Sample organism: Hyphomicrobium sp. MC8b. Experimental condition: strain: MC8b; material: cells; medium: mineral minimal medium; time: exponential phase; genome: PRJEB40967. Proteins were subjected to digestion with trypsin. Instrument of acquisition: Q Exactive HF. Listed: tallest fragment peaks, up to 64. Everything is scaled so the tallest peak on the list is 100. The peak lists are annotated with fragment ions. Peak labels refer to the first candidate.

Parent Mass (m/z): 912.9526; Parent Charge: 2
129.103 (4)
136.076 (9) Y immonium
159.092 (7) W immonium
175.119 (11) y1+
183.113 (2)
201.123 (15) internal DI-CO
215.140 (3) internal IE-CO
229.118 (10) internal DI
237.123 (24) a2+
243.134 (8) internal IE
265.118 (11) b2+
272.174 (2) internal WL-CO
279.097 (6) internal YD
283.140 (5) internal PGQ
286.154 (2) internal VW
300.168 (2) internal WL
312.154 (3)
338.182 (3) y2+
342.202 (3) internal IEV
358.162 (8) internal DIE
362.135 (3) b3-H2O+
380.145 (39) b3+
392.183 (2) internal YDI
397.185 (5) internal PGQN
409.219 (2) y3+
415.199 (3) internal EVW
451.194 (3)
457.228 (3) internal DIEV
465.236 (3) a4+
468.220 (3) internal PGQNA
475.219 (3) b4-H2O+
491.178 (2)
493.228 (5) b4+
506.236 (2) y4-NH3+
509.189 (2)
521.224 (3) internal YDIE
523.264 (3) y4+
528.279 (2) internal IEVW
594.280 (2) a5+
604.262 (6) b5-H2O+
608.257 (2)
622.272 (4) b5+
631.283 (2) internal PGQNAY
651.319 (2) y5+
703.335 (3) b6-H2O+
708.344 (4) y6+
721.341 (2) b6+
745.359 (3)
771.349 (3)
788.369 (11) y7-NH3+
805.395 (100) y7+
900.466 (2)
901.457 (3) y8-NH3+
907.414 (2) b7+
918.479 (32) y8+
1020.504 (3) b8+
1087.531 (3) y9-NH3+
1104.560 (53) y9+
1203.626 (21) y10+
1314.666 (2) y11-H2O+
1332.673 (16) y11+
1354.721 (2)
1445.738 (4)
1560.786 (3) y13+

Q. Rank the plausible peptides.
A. TYDIEVWLPGQNAYR
Est. probability: 0.99

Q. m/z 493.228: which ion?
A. m/z 493.228 corresponds to b4+, i.e. the first 4 residues (TYDI), charge 1+.